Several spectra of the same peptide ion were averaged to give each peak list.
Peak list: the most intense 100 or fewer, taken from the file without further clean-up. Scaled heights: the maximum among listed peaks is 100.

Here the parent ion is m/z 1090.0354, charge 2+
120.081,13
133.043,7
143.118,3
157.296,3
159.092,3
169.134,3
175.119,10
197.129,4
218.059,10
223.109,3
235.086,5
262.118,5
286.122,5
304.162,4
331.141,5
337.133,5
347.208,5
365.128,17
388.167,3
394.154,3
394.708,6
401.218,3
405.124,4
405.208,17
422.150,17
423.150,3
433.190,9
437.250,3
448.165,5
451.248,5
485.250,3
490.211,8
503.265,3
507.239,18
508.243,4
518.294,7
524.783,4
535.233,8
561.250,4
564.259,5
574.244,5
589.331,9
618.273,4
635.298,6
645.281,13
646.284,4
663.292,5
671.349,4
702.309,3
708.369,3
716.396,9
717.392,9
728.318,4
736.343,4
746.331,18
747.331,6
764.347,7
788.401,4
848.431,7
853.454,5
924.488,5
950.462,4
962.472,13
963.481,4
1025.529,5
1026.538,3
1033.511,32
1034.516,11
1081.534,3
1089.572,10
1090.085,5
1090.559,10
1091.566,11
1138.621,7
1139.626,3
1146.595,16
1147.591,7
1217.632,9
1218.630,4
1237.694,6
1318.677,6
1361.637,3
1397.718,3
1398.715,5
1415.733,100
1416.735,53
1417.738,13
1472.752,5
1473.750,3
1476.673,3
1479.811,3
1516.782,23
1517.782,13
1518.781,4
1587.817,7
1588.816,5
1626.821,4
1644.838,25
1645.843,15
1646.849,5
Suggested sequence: C(+57.02)GFGLGATPTAIANMQAITER - 0.99
Explained intensity: 61%
Bond coverage: 14 of 20
From protein: Sodium/glutamate symporter (gltS, P0AER8)
Annotated peaks:
ion	m/z
y1	175.119
y2	304.162
y3	405.208
y4	518.294
y5	589.331
y7	848.431
y12	1318.677
y13	1415.733
y13^2	708.369
y14	1516.782
y15	1587.817
y16	1644.838
b2	218.059
b3	365.128
b4	422.150
b5	535.233
b7	663.292
b8	764.347
y13-18	1397.718
y13-17	1398.715
y16-18	1626.821
b6-18	574.244
b7-18	645.281
b8-18	746.331
a1	133.043
a3	337.133
a4	394.154
a5	507.239
a7	635.298
a8	736.343
internal-GFG	262.118
internal-MQA	331.141
imm(F)	120.081
b4 13C	423.150
a5 13C	508.243
b7-18 13C	646.284
b8-18 13C	747.331
y13 13C	1416.735
y13 13C2	1417.738
y14 13C	1517.782
y14 13C2	1518.781
y15 13C	1588.816
y16 13C	1645.843
y16 13C2	1646.849

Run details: Species: Escherichia coli. Fragmentation mode: HCD.